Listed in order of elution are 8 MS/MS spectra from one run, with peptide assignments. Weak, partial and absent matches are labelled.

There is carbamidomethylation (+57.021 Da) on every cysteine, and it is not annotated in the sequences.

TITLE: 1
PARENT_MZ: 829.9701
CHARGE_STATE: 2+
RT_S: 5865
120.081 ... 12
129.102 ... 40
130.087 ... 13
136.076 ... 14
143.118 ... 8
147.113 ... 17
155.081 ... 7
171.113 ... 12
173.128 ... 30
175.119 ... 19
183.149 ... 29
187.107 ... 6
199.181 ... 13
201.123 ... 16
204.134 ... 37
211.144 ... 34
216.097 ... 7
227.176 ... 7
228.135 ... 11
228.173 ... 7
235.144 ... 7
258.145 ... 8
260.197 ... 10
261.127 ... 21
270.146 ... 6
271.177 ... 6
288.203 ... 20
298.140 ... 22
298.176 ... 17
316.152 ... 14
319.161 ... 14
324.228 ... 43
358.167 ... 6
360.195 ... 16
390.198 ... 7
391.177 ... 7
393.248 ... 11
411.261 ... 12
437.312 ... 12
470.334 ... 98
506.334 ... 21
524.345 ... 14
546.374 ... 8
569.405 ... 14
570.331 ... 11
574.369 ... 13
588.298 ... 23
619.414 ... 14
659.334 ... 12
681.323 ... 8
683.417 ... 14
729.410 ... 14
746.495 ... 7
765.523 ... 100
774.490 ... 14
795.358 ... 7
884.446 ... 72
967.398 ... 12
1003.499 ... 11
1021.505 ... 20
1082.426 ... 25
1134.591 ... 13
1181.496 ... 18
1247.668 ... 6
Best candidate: SLPILLHPQAPTADGK with an M+1 precursor (very high)
Bonds covered: 12 of 15 | From protein: Selenoprotein M (A0A674G769) | Protein positions: 83-98 | Neutral mass: 1657.926 Da (M+1 peak) | Order not shown by the fragments: S1-L2, P8-Q9, P11-T12
Explained peaks:
| m/z | ion |
|---|---|
| 129.102 | y(1)-H2O |
| 130.087 | y(1)-NH3 |
| 147.113 | y(1) |
| 173.128 | a(2) |
| 187.107 | y(2)-NH3 |
| 201.123 | b(2) |
| 204.134 | y(2) |
| 270.146 | APT internal |
| 298.176 | b(3) |
| 319.161 | y(3) |
| 324.228 | LPI internal |
| 390.198 | y(4) |
| 393.248 | b(4)-H2O |
| 411.261 | b(4) |
| 437.312 | LPIL internal |
| 506.334 | b(5)-H2O |
| 524.345 | b(5) |
| 574.369 | PILLH internal |
| 588.298 | y(6) |
| 619.414 | b(6)-H2O |
| 659.334 | y(7) |
| 729.410 | y(14)++ |
| 746.495 | a(7) |
| 774.490 | b(7) |
| 884.446 | y(9) |
| 1003.499 | y(10)-H2O |
| 1021.505 | y(10) |
| 1134.591 | y(11) |
| 1247.668 | y(12) |

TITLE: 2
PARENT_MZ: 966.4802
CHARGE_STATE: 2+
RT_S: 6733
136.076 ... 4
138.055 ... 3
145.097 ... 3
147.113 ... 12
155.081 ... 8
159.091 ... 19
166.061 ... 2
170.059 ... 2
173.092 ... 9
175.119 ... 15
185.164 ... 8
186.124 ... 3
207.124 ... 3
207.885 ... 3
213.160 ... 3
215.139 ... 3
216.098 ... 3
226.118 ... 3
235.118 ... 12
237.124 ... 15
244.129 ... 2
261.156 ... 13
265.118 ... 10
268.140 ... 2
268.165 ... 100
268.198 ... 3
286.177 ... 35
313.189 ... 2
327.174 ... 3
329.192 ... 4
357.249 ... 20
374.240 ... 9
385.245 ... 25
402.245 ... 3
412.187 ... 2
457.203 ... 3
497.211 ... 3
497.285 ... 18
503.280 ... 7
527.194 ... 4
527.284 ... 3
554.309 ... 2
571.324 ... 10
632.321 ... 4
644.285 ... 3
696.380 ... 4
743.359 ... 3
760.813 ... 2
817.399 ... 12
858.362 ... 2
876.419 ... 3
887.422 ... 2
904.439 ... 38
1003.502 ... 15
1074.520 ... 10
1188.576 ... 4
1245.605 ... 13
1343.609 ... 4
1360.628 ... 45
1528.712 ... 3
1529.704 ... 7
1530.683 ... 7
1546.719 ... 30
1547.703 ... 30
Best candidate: ATLVWN(+0.98)GNAVSGQEELNK with an M+1 precursor (high)
Bonds covered: 14 of 17 | From protein: NTF2-related export protein (NXT2, A0A674HCV4) | Protein positions: 45-62 | Neutral mass: 1930.946 Da (M+1 peak) | Order not shown by the fragments: A1-T2, N8-A9, G12-Q13
Explained peaks:
| m/z | ion |
|---|---|
| 145.097 | a(2) |
| 147.113 | y(1) |
| 155.081 | b(2)-H2O |
| 159.091 | Imm-W |
| 173.092 | b(2) |
| 185.164 | LV-CO internal |
| 213.160 | LV internal |
| 215.139 | TL internal |
| 244.129 | y(2)-NH3 |
| 261.156 | y(2) |
| 268.165 | b(3)-H2O |
| 286.177 | b(3) |
| 357.249 | a(4) |
| 374.240 | y(3) |
| 385.245 | b(4) |
| 503.280 | y(4) |
| 571.324 | b(5) |
| 632.321 | y(5) |
| 743.359 | b(7) |
| 817.399 | y(7) |
| 887.422 | y(8)-NH3 |
| 904.439 | y(8) |
| 1003.502 | y(9) |
| 1188.576 | y(11) |
| 1245.605 | y(12) |
| 1343.609 | y(13)-NH3 |
| 1360.628 | y(13) |
| 1528.712 | y(14)-H2O |
| 1529.704 | y(14)-NH3 |
| 1546.719 | y(14) |

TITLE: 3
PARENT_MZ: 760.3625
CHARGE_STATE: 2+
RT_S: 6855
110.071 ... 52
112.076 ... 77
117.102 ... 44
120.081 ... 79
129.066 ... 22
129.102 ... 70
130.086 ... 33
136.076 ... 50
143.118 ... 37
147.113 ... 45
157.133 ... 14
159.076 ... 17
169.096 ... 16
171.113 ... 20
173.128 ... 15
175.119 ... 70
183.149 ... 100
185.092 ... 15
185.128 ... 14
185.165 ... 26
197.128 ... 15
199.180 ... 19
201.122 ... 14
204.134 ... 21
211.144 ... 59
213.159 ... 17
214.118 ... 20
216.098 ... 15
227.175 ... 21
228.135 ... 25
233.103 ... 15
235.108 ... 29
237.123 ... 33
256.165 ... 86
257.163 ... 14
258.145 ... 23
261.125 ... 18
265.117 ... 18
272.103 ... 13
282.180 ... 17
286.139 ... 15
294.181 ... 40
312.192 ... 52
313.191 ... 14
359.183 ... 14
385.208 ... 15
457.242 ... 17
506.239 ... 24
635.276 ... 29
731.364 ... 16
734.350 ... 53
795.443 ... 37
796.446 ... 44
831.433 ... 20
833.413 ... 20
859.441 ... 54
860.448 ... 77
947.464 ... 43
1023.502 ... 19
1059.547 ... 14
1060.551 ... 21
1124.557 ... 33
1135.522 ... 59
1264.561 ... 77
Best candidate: VK(+27.99)EGMNVVEAMER (low); or (+27.99)-VKEGMNVVEAMER (very low)
Neutral mass: 1518.710 Da
Explained peaks, assuming the first:
| m/z | ion |
|---|---|
| 175.119 | y(1) |
| 256.165 | b(2) |
| 385.208 | b(3) |
| 506.239 | y(4) |
| 635.276 | y(5) |
| 734.350 | y(6) |
| 833.413 | y(7) |
| 947.464 | y(8) |
| 1135.522 | y(10) |
| 1264.561 | y(11) |

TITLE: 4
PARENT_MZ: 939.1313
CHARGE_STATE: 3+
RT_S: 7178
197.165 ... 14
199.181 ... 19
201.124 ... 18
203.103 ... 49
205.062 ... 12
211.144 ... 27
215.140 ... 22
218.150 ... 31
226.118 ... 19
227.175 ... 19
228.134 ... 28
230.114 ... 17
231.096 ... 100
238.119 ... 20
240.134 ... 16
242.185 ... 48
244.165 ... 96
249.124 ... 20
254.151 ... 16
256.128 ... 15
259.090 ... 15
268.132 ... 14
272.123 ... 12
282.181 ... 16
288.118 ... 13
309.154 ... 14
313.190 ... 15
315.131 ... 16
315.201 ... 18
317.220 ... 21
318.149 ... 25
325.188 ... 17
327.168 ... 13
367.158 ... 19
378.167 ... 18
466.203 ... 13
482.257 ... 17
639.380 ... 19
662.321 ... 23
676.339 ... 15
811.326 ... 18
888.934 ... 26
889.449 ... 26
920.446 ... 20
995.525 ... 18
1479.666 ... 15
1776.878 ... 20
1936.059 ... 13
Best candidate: TEFTQGM(+15.99)ILPTVN(+0.98)GEHTETAPQVAPK with an M+2 precursor (high)
Bonds covered: 7 of 25 | From protein: Activator of 90 kDa heat shock protein ATPase homolog 1 (AHSA1, B5FYT0) | Protein positions: 157-182 | Neutral mass: 2814.372 Da (M+2 peak) | Order not shown by the fragments: T1-E2, T4-M7, P10-A20, P21-V23, P25-K26
Explained peaks:
| m/z | ion |
|---|---|
| 203.103 | a(2) |
| 231.096 | b(2) |
| 244.165 | y(2) |
| 272.123 | VN(+0.98)G internal |
| 315.201 | y(3) |
| 318.149 | GM(+15.99)I internal |
| 325.188 | PQV internal |
| 378.167 | b(3) |
| 639.380 | y(6) |
| 811.326 | b(7) |
| 888.934 | y(17)++ |
| 1776.878 | y(17) |

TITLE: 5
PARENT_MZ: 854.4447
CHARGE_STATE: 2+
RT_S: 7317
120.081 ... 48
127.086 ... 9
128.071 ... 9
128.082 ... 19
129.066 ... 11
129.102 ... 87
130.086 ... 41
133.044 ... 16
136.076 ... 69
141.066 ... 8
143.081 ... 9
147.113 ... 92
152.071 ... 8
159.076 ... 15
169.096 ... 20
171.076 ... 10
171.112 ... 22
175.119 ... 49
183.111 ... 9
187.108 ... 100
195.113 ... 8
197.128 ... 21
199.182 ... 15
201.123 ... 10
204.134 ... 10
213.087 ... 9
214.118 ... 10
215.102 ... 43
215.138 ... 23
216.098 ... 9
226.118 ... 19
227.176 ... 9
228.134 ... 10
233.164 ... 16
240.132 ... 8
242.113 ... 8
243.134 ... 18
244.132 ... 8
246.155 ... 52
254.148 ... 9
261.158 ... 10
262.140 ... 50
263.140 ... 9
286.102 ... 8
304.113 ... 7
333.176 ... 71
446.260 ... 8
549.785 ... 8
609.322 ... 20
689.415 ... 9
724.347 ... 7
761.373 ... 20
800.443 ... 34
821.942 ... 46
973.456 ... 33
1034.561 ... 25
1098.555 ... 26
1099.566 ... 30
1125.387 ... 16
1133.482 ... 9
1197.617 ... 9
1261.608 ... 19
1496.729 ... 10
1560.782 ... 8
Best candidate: LM(+15.99)RPQEIVDYIADK with an M+1 precursor (high)
Bonds covered: 6 of 13 | From protein: Acyl carrier protein (NDUFAB1, B5G0K6) | Protein positions: 126-139 | Neutral mass: 1706.875 Da (M+1 peak) | Order not shown by the fragments: L1-V8
Explained peaks:
| m/z | ion |
|---|---|
| 129.102 | y(1)-H2O |
| 130.086 | y(1)-NH3 |
| 136.076 | Imm-Y |
| 147.113 | y(1) |
| 197.128 | b(2)-CH4SO |
| 244.132 | y(2)-H2O |
| 262.140 | y(2) |
| 333.176 | y(3) |
| 446.260 | y(4) |
| 549.785 | b(9)++ |
| 609.322 | y(5) |
| 724.347 | y(6) |
| 821.942 | p-CH4SO++ |
| 1034.561 | b(9)-CH4SO |
| 1098.555 | b(9) |
| 1099.566 | b(9) 13C |
| 1197.617 | b(10)-CH4SO |
| 1261.608 | b(10) |
| 1560.782 | b(13) |

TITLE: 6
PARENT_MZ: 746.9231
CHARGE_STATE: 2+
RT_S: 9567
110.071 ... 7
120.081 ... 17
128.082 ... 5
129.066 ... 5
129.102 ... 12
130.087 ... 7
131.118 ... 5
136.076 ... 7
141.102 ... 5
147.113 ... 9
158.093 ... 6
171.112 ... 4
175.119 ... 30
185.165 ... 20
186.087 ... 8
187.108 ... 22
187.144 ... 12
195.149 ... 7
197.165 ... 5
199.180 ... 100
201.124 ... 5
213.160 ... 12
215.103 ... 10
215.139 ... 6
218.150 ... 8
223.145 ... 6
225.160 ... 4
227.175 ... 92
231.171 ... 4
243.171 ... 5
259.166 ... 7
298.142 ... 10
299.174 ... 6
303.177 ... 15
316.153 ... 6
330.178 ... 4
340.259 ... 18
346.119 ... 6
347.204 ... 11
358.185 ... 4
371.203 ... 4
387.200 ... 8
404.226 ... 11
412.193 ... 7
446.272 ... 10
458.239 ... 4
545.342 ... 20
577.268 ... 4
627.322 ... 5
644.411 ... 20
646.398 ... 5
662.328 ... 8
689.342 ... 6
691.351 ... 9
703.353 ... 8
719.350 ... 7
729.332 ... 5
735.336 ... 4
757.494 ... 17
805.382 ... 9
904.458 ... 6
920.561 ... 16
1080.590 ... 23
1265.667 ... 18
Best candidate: VAIQCYLVRTLR with an M+1 precursor (high); or VAIQ(+0.98)CYLVRTLR (very low)
Bonds covered: 7 of 11 | From protein: Intraflagellar transport protein 25 homolog (IFT25, A0A674GEW1) | Protein positions: 62-73 | Neutral mass: 1491.832 Da (M+1 peak) | Order not shown by the fragments: V1-A2, I3-Q4, R9-L11
Explained peaks, assuming the first:
| m/z | ion |
|---|---|
| 136.076 | Imm-Y |
| 158.093 | y(1)-NH3 |
| 171.112 | b(2) |
| 175.119 | y(1) |
| 545.342 | y(4) |
| 644.411 | y(5) |
| 735.336 | b(6) |
| 757.494 | y(6) |
| 920.561 | y(7) |
| 1080.590 | y(8) |

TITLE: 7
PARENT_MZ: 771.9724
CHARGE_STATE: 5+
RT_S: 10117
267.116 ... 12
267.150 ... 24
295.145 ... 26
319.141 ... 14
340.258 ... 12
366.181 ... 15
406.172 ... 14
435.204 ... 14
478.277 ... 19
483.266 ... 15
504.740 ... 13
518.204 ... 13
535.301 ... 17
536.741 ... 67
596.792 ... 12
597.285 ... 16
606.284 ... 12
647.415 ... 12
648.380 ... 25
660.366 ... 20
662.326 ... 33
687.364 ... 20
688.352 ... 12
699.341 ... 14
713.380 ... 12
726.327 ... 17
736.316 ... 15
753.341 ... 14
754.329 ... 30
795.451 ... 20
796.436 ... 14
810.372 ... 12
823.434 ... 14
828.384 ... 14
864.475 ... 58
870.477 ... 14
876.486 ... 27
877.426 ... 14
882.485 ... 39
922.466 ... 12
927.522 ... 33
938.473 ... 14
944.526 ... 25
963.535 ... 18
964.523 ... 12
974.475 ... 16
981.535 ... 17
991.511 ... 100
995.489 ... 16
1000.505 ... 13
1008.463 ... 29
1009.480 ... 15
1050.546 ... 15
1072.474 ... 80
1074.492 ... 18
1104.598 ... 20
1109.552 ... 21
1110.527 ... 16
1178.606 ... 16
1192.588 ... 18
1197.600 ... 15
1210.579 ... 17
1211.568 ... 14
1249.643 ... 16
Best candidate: INIHGIFSVSSASLVEVHKFDENEEPM(+15.99)ETDQHAK with an M+2 precursor (moderate); or INIHGIFSVSSASLVEVHKFDEN(+0.98)EEPM(+15.99)ETDQHAK with an M+1 precursor (very low); or INIHGIFSVSSASLVEVHKFDENEEP(+15.99)METDQHAK with an M+2 precursor (very low)
From protein: Heat shock 70 kDa protein 4 (HSPA4, H0YPI8) | Protein positions: 483-516 | Neutral mass: 3854.826 Da (M+2 peak)
Explained peaks, assuming the first:
| m/z | ion |
|---|---|
| 478.277 | b(4) |
| 483.266 | y(4) |
| 504.740 | y(9)-CH4SO++ |
| 535.301 | b(5) |
| 536.741 | y(9)++ |
| 648.380 | b(6) |
| 699.341 | y(6) |
| 795.451 | b(7) |
| 810.372 | y(7)-H2O |
| 828.384 | y(7) |
| 864.475 | b(8)-H2O |
| 882.485 | b(8) |
| 963.535 | b(9)-H2O |
| 964.523 | b(9)-NH3 |
| 1009.480 | b(27)+++ |
| 1072.474 | y(9) |

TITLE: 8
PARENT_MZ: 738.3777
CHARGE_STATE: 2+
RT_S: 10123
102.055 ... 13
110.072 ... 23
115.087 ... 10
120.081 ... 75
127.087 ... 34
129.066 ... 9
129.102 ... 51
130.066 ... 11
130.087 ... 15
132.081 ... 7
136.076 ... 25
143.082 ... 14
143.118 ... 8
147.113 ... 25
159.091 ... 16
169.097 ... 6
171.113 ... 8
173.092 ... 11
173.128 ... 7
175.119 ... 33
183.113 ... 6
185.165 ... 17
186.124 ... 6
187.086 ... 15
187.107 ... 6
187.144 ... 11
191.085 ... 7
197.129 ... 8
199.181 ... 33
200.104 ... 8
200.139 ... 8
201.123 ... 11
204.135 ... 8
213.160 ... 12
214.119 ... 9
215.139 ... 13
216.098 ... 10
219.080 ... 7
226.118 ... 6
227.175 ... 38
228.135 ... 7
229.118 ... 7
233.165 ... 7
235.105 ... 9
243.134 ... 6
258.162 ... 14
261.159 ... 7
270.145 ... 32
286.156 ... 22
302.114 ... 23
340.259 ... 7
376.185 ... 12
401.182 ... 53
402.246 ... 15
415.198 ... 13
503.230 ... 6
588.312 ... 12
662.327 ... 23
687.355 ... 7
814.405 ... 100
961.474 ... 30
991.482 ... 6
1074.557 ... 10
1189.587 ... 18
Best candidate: VWDLFPEADQVR with an M+1 precursor (high)
Bonds covered: 7 of 11 | From protein: Eukaryotic translation initiation factor 3 subunit C (LOC121470797, A0A674HFY4) | Protein positions: 862-873 | Neutral mass: 1474.741 Da (M+1 peak) | Order not shown by the fragments: V1-W2, P6-E7, A8-D9, Q10-V11
Explained peaks:
| m/z | ion |
|---|---|
| 102.055 | Imm-E |
| 120.081 | Imm-F |
| 159.091 | Imm-W |
| 175.119 | y(1) |
| 258.162 | a(2) |
| 286.156 | b(2) |
| 376.185 | DLF internal |
| 401.182 | b(3) |
| 402.246 | y(3) |
| 415.198 | WDL internal |
| 588.312 | y(5) |
| 814.405 | y(7) |
| 961.474 | y(8) |
| 1074.557 | y(9) |
| 1189.587 | y(10) |

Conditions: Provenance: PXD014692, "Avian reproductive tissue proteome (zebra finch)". Sampled organism(s): Taeniopygia guttata. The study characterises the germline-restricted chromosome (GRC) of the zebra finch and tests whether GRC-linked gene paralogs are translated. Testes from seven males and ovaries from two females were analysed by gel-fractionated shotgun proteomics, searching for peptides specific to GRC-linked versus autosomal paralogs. The digesting enzyme was trypsin. Data were collected with HCD fragmentation on Q Exactive.